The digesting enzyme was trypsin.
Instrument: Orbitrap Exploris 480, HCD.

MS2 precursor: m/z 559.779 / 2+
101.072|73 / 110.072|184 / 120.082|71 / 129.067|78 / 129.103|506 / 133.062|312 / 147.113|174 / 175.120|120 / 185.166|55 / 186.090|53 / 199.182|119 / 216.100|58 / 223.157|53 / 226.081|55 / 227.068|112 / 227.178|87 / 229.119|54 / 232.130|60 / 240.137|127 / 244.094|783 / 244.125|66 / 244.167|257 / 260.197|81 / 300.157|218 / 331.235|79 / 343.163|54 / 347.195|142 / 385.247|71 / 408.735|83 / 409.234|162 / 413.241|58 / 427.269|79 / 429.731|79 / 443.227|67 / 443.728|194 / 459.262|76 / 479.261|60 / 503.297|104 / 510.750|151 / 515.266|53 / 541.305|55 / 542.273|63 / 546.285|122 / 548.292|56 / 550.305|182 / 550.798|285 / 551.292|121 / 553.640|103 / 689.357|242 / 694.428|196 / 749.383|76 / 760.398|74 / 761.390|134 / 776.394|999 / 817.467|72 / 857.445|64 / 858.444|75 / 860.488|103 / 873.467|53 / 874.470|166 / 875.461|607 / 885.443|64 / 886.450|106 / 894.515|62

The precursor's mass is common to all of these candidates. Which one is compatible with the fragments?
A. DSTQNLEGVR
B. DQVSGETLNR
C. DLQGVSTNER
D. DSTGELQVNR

DQVSGETLNR, choice B. b and y ion matches: 1 for A, 7 for B, 2 for C and 1 for D.

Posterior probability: 0.99
Labelled peaks: 101.072 -> imm Q | 175.120 -> y1 | 216.100 -> a2 | 226.081 -> b2-H2O | 227.068 -> b2-NH3 | 244.094 -> b2 | 343.163 -> b3 | 503.297 -> y4 | 689.357 -> y6 | 776.394 -> y7 | 857.445 -> y8-H2O | 858.444 -> y8-NH3 | 875.461 -> y8